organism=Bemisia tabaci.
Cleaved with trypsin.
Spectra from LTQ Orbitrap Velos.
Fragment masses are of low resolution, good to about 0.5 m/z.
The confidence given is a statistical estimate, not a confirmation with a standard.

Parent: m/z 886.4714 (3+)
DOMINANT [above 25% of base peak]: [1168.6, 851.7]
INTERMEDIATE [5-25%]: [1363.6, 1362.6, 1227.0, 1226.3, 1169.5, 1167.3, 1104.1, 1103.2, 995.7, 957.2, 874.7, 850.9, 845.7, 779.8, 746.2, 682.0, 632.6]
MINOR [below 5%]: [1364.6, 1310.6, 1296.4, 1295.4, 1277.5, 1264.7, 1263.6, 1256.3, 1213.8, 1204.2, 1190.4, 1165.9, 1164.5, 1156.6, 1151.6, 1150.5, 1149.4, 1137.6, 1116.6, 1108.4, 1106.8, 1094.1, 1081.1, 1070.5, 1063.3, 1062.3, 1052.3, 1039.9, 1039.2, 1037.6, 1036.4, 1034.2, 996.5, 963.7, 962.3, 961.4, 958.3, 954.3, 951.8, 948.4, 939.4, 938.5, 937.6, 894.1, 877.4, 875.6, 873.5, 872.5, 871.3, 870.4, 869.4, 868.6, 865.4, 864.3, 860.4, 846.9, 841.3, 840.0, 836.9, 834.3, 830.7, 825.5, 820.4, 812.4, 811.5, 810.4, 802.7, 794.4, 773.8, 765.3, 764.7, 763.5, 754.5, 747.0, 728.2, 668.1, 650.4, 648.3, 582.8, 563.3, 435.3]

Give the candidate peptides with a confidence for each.
1. KVVPIIIEEEIVKPISSDSQMDTS - 0.99

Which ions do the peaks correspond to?
b23+++ = 851.7, b21++ = 1168.6, y16-NH3++ or y16-H2O++ = 874.7, b20++ = 1103.2, y11 = 1167.3, b12 = 1362.6, b22++ = 1226.3, b15++ = 850.9, b12 iso1 = 1363.6, y9 = 957.2, y11-H2O = 1149.4, b19++ = 1039.2, b7 = 763.5, b11 = 1263.6, y9 iso1 = 958.3, y12 = 1295.4, y21++ = 1165.9, b11 iso1 = 1264.7, b7 iso1 = 764.7

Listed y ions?
y9, y11, y12 and y21.

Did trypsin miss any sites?
After K1; 1 in total.

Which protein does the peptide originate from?
proteasome endopeptidase complex (BEMITA_LOCUS11735, A0A9P0F885), residues 254 to 277.

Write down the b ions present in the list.
b7, b11, b12, b15, b19, b20, b21, b22 and b23.